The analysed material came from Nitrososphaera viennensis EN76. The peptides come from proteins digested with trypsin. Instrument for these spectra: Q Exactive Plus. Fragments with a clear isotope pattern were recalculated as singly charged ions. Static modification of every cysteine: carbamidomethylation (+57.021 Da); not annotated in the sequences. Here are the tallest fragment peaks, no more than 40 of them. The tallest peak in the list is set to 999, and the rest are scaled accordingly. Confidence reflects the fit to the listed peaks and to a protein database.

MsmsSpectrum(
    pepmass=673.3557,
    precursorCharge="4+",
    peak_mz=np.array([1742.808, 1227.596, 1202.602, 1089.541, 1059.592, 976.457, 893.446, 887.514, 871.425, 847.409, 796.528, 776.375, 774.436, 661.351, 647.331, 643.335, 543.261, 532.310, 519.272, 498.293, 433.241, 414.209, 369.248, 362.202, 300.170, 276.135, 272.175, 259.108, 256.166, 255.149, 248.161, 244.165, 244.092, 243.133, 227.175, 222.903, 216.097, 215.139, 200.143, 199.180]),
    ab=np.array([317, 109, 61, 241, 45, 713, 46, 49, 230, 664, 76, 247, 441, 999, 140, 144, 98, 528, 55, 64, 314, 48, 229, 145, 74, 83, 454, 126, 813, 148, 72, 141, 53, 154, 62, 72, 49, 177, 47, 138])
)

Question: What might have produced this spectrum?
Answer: WLNEIGKDEAAKEFATLIEVANTK
Est. probability: 99%

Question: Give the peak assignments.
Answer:
661.351  y6
532.310  y5
272.175  a2
774.436  y7
433.241  y4
215.139  internal-TL
243.133  internal-EI
362.202  y3
643.335  y6-H2O
199.180  internal-LI-CO
1227.596  b11
543.261  b4
300.170  b2
248.161  y2
227.175  internal-LI
244.092  internal-NE
216.097  internal-NT
887.514  y8
414.209  b3
893.446  b16-H2O++
1059.592  y10